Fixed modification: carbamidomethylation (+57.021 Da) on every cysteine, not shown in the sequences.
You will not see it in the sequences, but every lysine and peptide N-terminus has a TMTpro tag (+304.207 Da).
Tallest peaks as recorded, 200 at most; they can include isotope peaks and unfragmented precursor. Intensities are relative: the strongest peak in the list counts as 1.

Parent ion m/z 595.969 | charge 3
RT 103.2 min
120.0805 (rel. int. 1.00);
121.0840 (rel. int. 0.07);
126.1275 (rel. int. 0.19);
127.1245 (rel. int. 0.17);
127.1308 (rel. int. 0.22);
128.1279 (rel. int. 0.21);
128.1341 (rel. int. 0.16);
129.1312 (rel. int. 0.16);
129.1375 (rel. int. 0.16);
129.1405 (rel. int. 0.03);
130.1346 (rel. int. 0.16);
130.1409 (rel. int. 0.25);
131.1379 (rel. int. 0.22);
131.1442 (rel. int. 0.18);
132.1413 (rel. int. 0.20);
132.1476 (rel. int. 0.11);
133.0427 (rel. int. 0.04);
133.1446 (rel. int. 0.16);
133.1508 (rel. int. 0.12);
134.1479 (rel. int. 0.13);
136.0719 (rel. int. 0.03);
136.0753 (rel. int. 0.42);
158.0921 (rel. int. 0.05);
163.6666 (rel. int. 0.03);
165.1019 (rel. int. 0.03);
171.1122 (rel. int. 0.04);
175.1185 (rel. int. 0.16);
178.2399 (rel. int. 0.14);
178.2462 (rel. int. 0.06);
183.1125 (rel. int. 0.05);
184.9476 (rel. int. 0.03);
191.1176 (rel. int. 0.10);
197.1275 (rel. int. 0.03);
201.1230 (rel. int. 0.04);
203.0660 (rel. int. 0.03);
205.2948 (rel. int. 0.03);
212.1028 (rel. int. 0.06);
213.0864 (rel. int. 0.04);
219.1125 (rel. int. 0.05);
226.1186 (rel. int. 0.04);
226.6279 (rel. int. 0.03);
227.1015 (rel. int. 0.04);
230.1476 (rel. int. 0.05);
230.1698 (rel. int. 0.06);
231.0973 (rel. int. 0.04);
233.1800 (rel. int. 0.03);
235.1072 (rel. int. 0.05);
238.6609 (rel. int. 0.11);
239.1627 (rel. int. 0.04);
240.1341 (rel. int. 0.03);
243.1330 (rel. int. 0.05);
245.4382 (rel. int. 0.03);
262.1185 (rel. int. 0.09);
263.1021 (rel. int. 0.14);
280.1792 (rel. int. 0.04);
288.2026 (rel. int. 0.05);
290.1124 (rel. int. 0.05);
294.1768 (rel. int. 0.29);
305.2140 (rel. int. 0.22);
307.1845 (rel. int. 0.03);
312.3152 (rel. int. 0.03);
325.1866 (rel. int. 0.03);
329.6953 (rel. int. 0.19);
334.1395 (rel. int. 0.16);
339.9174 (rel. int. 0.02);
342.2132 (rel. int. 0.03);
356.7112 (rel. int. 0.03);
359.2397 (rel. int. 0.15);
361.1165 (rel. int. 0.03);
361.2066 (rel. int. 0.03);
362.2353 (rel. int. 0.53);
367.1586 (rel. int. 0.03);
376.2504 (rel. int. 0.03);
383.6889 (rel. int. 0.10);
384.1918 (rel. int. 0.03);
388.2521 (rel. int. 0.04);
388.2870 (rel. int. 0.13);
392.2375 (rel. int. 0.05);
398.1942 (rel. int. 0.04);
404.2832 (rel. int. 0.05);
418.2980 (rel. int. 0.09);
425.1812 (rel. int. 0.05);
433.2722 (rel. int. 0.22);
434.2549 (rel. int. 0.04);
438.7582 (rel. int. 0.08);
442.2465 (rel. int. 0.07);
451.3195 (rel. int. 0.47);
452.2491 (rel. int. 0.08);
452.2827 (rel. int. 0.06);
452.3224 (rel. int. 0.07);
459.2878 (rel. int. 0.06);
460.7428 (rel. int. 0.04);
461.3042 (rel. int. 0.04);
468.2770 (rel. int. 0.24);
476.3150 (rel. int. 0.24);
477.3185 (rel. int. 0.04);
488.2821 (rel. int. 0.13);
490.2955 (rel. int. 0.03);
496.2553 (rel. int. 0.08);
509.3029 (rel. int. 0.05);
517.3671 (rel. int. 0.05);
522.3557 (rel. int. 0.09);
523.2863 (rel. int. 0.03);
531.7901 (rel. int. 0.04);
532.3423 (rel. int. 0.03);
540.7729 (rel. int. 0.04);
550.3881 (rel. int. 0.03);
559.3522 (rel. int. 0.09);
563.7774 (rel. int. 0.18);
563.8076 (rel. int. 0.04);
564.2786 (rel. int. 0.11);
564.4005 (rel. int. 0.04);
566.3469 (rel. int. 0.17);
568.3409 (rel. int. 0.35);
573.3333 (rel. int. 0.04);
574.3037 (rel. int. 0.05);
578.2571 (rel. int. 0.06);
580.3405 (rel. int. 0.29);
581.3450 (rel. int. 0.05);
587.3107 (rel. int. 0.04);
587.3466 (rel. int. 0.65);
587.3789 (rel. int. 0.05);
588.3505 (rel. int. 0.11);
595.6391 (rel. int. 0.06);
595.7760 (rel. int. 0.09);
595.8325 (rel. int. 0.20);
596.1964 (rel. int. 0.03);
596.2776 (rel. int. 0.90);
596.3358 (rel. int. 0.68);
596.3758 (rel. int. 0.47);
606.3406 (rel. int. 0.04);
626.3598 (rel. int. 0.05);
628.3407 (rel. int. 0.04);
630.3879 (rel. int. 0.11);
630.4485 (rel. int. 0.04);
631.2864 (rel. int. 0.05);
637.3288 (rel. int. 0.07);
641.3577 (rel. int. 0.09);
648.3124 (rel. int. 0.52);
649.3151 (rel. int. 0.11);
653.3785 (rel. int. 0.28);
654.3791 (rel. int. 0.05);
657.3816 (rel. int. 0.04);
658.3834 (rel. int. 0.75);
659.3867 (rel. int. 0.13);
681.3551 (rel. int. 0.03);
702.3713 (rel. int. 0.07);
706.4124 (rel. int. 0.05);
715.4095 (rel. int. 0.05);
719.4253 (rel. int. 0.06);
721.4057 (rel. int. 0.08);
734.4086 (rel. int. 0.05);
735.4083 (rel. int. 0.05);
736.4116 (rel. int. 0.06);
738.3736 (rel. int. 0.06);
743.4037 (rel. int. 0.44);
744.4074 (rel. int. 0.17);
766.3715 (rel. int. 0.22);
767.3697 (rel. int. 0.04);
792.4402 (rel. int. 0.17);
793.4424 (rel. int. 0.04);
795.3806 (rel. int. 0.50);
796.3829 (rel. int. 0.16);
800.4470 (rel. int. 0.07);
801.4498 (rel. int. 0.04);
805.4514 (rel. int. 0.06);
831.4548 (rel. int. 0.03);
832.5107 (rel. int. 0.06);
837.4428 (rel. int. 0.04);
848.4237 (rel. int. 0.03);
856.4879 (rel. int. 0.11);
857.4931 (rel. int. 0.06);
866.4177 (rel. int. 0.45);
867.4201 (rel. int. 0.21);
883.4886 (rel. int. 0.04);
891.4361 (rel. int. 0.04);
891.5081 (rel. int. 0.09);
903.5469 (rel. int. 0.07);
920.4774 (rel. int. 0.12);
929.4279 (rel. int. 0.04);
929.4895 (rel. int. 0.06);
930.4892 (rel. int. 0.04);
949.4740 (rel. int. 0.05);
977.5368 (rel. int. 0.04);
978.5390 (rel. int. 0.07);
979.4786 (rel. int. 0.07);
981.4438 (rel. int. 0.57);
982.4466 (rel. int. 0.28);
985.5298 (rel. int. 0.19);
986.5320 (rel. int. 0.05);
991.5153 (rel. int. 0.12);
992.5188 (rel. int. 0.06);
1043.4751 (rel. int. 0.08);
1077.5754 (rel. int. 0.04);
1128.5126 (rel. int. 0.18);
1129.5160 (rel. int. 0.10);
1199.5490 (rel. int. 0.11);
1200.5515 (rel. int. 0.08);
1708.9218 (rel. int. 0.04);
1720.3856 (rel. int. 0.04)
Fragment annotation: 120.08 [immonium F] | 121.08 [immonium F isotope] | 126.13 [reporter] | 127.12 [reporter] | 127.13 [reporter] | 128.13 [reporter] | 128.13 [reporter] | 129.13 [reporter] | 129.14 [reporter] | 129.14 [reporter] | 130.13 [reporter] | 130.14 [reporter] | 131.14 [reporter] | 131.14 [reporter] | 132.14 [reporter] | 132.15 [reporter] | 133.04 [immonium C(cam)] | 133.14 [reporter] | 133.15 [reporter] | 134.15 [reporter] | 158.09 [y1-NH3] | 175.12 [y1] | 191.12 [int(AF-CO)] | 219.11 [int(AF)] | 226.12 [int(PQ)] | 235.11 [int(FD-CO)] | 263.10 [int(FD)] | 288.20 [y2] | 305.21 [whole tag] | 334.14 [int(AFD)] | 342.21 [y3-NH3] | 359.24 [y3] | 361.12 [int(CEA)] | 362.24 [b1] | 398.19 [y6^2+] | 459.29 [b2] | 488.28 [y4] | 559.35 [a3] | 587.35 [b3] | 588.35 [b3 isotope] | 630.39 [a4] | 631.29 [y5-NH3] | 641.36 [b4-NH3] | 648.31 [y5] | 649.32 [y5 isotope] | 658.38 [b4] | 659.39 [b4 isotope] | 795.38 [y6] | 796.38 [y6 isotope] | 805.45 [b5] | 866.42 [y7] | 867.42 [y7 isotope] | 920.48 [b6] | 981.44 [y8] | 982.45 [y8 isotope] | 991.52 [b7] | 992.52 [b7 isotope] | 1128.51 [y9] | 1129.52 [y9 isotope] | 1199.55 [y10] | 1200.55 [y10 isotope]
Proposed peptide: GPQAFDAFCEALR [99%]
Formula: C73[13C]7H121N19[15N]2O23S | Calculated monoisotopic mass: 1784.8840 Da | Matched intensity: 47% | Cleavages seen: 12 of 12 | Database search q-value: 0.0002 | Source protein: Caspase-2 (CASP2, P42575) | Position in protein: 95-107 | Neutral mass: 1784.885 Da

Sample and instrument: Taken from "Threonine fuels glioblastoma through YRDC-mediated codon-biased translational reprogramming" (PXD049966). Derived from Homo sapiens. Experimental condition: strain: GSC456; material: glioblastoma stem cells; health: glioblastoma; fraction: 04. The digest was prepared with trypsin. Note that the data were acquired on Orbitrap Fusion Lumos with HCD fragmentation.